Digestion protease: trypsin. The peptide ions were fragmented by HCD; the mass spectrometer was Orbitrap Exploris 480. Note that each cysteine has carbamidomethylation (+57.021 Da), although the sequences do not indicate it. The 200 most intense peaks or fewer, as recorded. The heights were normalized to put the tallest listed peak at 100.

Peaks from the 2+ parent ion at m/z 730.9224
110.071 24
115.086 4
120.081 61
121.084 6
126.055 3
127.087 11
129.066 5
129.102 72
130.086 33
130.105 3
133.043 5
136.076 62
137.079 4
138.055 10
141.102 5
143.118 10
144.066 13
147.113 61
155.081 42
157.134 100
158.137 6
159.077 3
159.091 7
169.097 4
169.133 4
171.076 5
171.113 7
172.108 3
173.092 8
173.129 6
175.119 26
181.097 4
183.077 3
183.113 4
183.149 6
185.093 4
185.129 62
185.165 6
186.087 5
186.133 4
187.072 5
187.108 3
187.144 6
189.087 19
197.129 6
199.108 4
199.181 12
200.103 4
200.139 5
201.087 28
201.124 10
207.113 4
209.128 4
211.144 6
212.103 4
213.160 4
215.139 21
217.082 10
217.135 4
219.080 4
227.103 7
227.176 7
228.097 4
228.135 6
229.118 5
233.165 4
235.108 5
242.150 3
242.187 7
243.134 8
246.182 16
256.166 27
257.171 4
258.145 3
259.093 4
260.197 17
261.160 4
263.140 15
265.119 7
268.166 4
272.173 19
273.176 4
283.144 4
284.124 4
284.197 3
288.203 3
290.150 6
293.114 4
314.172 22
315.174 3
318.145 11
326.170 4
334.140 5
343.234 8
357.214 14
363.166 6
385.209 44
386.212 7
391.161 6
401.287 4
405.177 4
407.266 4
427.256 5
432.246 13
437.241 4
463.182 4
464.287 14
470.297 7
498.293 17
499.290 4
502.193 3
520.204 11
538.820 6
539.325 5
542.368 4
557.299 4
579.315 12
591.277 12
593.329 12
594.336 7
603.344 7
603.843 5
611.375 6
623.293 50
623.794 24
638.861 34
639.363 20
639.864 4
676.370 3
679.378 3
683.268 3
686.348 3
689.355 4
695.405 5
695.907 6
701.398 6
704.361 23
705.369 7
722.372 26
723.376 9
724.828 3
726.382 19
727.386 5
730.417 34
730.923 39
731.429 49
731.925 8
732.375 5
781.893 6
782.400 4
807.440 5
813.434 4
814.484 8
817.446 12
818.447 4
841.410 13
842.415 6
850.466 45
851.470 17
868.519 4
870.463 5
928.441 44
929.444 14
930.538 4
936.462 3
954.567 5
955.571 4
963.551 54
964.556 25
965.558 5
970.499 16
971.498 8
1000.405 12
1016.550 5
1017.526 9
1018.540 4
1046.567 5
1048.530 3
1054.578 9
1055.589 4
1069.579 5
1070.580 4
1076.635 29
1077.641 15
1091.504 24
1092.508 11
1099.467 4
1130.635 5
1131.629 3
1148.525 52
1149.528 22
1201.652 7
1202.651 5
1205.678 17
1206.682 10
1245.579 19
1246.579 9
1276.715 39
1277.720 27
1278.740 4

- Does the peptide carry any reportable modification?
  The answer is no.

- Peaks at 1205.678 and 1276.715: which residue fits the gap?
  The difference is 71.037, which corresponds to alanine (A), residue mass 71.037.

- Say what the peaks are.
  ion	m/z
a2	157.13
y1-H2O	129.10
b2	185.13
F immonium	120.08
y1	147.11
y8	963.55
p++ isotope	731.43
y7	850.47
b4	385.21
y11	1276.72
p++	730.92
y11++	638.86
y1-NH3	130.09
y9	1076.64
int(AE)	201.09
b3	256.17
y11 isotope	1277.72
y6	722.37
y8 isotope	964.56
y6-H2O	704.36
int(IAE)	314.17
int(EI-CO)	215.14
y11++ isotope	639.36
y2	260.20
b5	498.29
y10	1205.68
y7 isotope	851.47
y9 isotope	1077.64
a4	357.21
y4	464.29
int(IL-CO)	199.18
y5	593.33
y10 isotope	1206.68
b10	1054.58
y6 isotope	723.38
p++ 2nd isotope	731.93
int(EI)	243.13
int(AE-CO)	173.09
y5 isotope	594.34
b4 isotope	386.21
b11	1201.65
a5	470.30
y10++	603.34
int(IL)	227.18
y6-H2O isotope	705.37
y2-H2O	242.19
a2 isotope	158.14
F immonium isotope	121.08
y9++	538.82
b6	611.38
y12++ isotope	695.91
y12++	695.41
int(IAEI)	427.26
int(EG)	187.07
y10++ isotope	603.84
int(EGF)	334.14
b11 isotope	1202.65
y8 2nd isotope	965.56
y9++ isotope	539.33
int(FI-CO)	233.17
y11++ 2nd isotope	639.86
int(EE)	259.09
int(EEGF)	463.18
b10 isotope	1055.59
b2 isotope	186.13
b8	868.52
y3	407.27
int(FI)	261.16
b3 isotope	257.17
int(IAE) isotope	315.17
int(EG-CO)	159.08
y1-H2O isotope	130.11
int(KE)	258.15
int(AE-H2O)	183.08

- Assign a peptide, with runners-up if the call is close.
  AIAEILKEEGFIK, high, 99%

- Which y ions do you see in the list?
  y1, y2, y3, y4, y5, y6, y7, y8, y9, y10, y11 and y12.

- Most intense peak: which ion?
  The ion observed at m/z 157.134 is a2. It represents the first 2 residues (AI), charge 1+, minus CO.